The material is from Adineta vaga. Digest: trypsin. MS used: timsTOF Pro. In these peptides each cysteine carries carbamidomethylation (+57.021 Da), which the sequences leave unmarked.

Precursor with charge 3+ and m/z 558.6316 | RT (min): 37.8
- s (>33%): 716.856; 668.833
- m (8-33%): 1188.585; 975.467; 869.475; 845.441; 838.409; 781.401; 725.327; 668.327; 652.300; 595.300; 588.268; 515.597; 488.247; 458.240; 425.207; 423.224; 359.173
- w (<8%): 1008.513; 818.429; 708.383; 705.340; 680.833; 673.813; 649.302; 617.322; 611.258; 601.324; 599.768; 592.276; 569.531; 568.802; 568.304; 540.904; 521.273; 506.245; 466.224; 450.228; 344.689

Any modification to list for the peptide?
No modification to report.

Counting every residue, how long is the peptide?
13 residues.

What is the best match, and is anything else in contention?
1. LKPFNVHLHYYDK (prob. 99%)

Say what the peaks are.
y11 2+ 716.856
y10 2+ isotope 668.833
y10 2+ 668.327
y5 725.327
internal-PFN 359.173
y7 975.467
y3 425.207
y4 588.268
y6 838.409
y7 2+ 488.247
internal-PFNVH 595.300
y9 1188.585
internal-PFNV 458.240
internal-PFNVHL 708.383

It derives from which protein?
Formate dehydrogenase (XAT740_LOCUS43015, A0A815X3E6, Adineta ricciae), residues 268 to 280 (not unique: other genes encoding it, 2).